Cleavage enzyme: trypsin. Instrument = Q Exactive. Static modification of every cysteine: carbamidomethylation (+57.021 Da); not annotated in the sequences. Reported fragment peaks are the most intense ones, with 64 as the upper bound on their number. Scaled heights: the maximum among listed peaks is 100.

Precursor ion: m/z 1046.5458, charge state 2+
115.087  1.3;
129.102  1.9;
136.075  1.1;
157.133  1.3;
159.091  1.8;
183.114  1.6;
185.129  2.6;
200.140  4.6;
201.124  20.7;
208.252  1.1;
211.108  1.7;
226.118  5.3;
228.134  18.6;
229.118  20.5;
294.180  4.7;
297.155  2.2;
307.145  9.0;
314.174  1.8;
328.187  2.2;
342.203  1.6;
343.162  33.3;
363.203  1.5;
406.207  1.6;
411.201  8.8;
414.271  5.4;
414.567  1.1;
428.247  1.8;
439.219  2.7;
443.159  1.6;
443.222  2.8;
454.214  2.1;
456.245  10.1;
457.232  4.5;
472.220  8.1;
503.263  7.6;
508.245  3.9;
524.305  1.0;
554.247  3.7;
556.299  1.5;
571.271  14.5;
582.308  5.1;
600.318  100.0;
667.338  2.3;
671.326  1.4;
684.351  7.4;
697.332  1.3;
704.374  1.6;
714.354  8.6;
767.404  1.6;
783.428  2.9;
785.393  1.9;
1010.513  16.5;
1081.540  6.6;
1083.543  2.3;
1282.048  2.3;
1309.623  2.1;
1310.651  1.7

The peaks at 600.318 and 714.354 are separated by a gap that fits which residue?
The spacing of 114.036 matches asparagine (N), whose residue mass is 114.043.

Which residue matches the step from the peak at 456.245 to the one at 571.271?
Difference 115.026, in line with aspartate (D) (residue mass 115.027).

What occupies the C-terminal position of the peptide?
K (lysine).

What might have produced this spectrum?
1. DINLDLVEVAPQANPPVCK [0.99]

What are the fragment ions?
129.102 is y1-H2O, 200.140 is internal IN-CO, 201.124 is a2, 211.108 is b2-H2O, 226.118 is internal PQ, 228.134 is internal IN, 229.118 is b2, 294.180 is internal PPV, 297.155 is internal APQ, 307.145 is y2, 328.187 is internal DLV, 342.203 is internal LDL, 343.162 is b3, 406.207 is y3, 411.201 is internal PQAN, 428.247 is a4, 439.219 is b4-NH3, 454.214 is internal PPVC, 456.245 is b4, 457.232 is internal DLVE, 503.263 is y4, 554.247 is b5-NH3, 571.271 is b5, 582.308 is y11-NH3++, 600.318 is y5, 667.338 is b6-NH3, 684.351 is b6, 697.332 is y6-NH3, 714.354 is y6, 783.428 is b7, 785.393 is y7, 1010.513 is y9, 1081.540 is y10

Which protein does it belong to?
Translation initiation factor IF-3 (infC, A0A0B7H244, Treponema phagedenis), residues 42 to 60.

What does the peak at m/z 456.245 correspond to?
The peak at m/z 456.245 is b4: the first 4 residues (DINL), charge 1+.

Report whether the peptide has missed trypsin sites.
Zero.

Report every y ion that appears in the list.
y2, y3, y4, y5, y6, y7, y9 and y10.